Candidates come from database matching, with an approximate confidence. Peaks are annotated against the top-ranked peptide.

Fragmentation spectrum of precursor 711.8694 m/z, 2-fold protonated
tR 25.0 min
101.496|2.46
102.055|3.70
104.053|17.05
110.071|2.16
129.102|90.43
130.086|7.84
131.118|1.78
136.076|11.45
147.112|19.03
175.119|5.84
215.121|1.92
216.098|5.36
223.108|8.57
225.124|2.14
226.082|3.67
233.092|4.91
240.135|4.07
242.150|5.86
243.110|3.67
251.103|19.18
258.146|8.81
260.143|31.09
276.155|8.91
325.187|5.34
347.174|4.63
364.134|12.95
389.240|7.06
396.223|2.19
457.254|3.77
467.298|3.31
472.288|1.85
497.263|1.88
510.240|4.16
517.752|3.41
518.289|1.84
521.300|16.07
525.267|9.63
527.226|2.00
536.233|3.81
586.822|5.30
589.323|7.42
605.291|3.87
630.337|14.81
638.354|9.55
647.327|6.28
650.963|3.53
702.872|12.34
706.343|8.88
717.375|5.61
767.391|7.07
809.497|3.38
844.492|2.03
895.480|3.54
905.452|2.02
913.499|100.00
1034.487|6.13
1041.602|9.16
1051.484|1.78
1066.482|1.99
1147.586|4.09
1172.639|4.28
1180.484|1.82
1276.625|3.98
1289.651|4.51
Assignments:
147.112: y1+ +K
276.155: y2+ +E
389.240: y3+ +L
518.289: y4+ +E
589.323: y5+ +A
717.375: y6+ +Q
913.499: y8+ +PV
457.254: y8++
1041.602: y9+ +K
521.300: y9++
1172.639: y10+ +M
586.822: y10++
630.337: y11++ +S
251.103: b2+ +YS
510.240: b4+ +MK
905.452: b8+
1034.487: b9+ +E
517.752: b9++
1147.586: b10+ +L
1276.625: b11+ +E
129.102: y1-H2O+
130.086: y1-NH3+
258.146: y2-H2O+
895.480: y8-H2O+
233.092: b2-H2O+
364.134: b3-H2O+
223.108: a2+
702.872: p-H2O++
260.143: internal-MK
325.187: internal-PVQ
347.174: internal-SMK
396.223: internal-PVQA
525.267: internal-PVQAE
638.354: internal-PVQAEL
102.055: imm E
104.053: imm M
136.076: imm Y
Possible identities:
1) YSMKPVQAELEK (0.99)
Modifications: none
Calculated mass: 1421.7225 Da
Mass error: +1.3 ppm
Intensity explained: 83%
Backbone bonds with an ion: 10 of 11
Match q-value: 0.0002
Species: Psylliodes chrysocephalus
Measured neutral mass: 1421.724 Da
Order not shown by the fragments: P5-V6

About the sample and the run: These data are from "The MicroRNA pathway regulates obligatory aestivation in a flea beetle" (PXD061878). Species of origin: Psylliodes chrysocephalus. Sample conditions: material: whole body, adult females (pool of 4). Digestion: trypsin. Run on Q Exactive, fragmented with HCD.